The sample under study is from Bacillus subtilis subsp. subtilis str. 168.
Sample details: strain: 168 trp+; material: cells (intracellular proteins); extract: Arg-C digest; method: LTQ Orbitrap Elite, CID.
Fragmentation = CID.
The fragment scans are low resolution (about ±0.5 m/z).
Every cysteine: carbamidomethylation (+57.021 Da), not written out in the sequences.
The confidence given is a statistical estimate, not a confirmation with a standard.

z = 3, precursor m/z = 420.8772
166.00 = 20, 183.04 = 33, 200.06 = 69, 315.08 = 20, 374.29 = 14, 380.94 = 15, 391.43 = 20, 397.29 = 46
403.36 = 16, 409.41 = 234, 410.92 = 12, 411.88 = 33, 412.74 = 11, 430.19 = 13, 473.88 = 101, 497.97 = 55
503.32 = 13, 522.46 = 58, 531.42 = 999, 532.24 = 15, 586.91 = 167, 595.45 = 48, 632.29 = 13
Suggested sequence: AQDSVKEEAQR (99%)
Theoretical neutral mass: 1259.6106 Da
Mass error: -0.7 ppm
Bonds covered: 4 of 10
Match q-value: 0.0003
Organism: Bacillus subtilis
Measured neutral mass: 1259.610 Da
Specificity: one end was not made by the enzyme
Order not fixed by the main ion series: S4-K6, E7-R11
Peak labels: {"183.04": "b2-17", "200.06": "b2", "315.08": "b3", "397.29": "y10^3+", "473.88": "y8^2+", "531.42": "y9^2+", "595.45": "y10^2+", "632.29": "y5"}